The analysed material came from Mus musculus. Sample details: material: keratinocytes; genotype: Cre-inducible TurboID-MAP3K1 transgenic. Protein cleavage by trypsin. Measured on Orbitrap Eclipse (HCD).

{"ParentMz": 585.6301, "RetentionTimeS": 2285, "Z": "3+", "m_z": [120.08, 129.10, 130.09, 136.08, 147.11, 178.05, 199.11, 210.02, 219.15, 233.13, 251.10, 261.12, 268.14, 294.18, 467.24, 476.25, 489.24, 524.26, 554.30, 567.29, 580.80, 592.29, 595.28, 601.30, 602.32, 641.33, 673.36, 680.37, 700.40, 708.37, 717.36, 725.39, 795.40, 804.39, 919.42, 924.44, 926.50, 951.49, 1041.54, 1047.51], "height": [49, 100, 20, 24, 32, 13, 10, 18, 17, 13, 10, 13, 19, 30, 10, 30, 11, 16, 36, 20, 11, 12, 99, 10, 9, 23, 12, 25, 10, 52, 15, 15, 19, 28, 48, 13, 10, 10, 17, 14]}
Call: [Gln->pyro-Glu]-QRPTEIKDYSPYFK
Estimated confidence: 0.99
Chemical formula: C82H119N19O24 | Calculated monoisotopic mass: 1753.8675 Da | Share of listed intensity explained: 80% | Bonds covered: 9 of 13 | Precursor neutral mass: 1753.868 Da | Order not fixed by the main ion series: Q1-R2, P3-E5, P11-Y12
Peak identities: immonium F 120.08; y(1)-H2O+ 129.10; y(1)-NH3+ 130.09; immonium Y 136.08; y(1)+ 147.11; internal PT 199.11; internal PY-CO 233.13; internal YS 251.10; internal PY 261.12; b(2)+ 268.14; y(2)+ 294.18; b(8)-H2O++ 467.24; b(8)++ 476.25; y(8)++ 524.26; y(4)+ 554.30; a(5)+ 567.29; b(10)-H2O++ 592.29; b(5)+ 595.28; b(10)++ 601.30; y(5)+ 641.33; a(6)+ 680.37; b(6)+ 708.37; y(6)+ 804.39; y(7)+ 919.42; b(8)+ 951.49; y(8)+ 1047.51